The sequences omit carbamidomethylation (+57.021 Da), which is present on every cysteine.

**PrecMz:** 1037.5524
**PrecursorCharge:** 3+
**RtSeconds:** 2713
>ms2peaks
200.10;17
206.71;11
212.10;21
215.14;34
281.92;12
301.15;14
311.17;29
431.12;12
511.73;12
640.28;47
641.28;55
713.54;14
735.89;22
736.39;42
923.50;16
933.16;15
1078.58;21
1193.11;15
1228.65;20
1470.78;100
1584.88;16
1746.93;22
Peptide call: EIAQTLANNPNVVYLPGGNKGANLLMSVGR
Assignment confidence: 0.60
Competing matches: something unlisted - 0.40
Peaks accounted for: {"internal-PGG": 212.10, "a2": 215.14, "internal-AQT": 301.15, "internal-PNV": 311.17, "y15²⁺": 735.89, "y18²⁺": 923.50, "y27³⁺": 933.16, "y21²⁺": 1078.58, "y15": 1470.78, "y17": 1746.93}

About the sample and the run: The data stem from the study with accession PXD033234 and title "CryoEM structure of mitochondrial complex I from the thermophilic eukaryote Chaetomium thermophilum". The biological material was derived from Thermochaetoides thermophila. Sample conditions: material: purified mitochondrial complex I. Peptides were produced with trypsin as the protease. How were the spectra acquired? On Orbitrap Fusion Lumos, using HCD.